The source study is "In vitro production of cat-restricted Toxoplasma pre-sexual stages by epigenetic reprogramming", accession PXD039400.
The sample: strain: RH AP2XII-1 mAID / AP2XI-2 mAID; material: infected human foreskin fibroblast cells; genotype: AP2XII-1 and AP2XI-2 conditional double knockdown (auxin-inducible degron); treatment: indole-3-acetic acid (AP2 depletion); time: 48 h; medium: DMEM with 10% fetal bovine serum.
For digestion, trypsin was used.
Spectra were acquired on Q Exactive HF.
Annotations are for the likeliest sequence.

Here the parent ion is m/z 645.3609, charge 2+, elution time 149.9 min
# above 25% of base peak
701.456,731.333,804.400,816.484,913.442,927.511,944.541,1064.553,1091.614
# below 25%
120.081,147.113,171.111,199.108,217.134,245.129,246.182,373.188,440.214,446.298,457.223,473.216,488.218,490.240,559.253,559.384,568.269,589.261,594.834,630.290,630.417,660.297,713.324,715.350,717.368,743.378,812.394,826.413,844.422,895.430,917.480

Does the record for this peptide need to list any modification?
Modifications to report: none.

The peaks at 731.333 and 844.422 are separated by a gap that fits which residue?
Spacing 113.089 -> leucine or isoleucine (L/I), residue mass 113.084.

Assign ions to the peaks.
120.08 -> Imm-F | 147.11 -> y1 | 171.11 -> a2 | 199.11 -> b2 | 217.13 -> internal PF-CO | 245.13 -> internal PF | 246.18 -> y2 | 373.19 -> internal PFQ | 446.30 -> y4 | 488.22 -> internal PFQD | 559.25 -> internal PFQDA | 559.38 -> y5 | 589.26 -> b5 | 594.83 -> y11++ | 630.29 -> internal PFQDAA | 630.42 -> y6 | 660.30 -> b6 | 701.46 -> y7 | 713.32 -> b7-H2O | 731.33 -> b7 | 816.48 -> y8 | 826.41 -> b8-H2O | 844.42 -> b8 | 913.44 -> b9-H2O | 927.51 -> y9-NH3 | 944.54 -> y9 | 1091.61 -> y10

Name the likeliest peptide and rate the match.
TPFQDAALSIVK
How sure: 0.99

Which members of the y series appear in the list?
y1, y2, y4, y5, y6, y7, y8, y9, y10 and y11.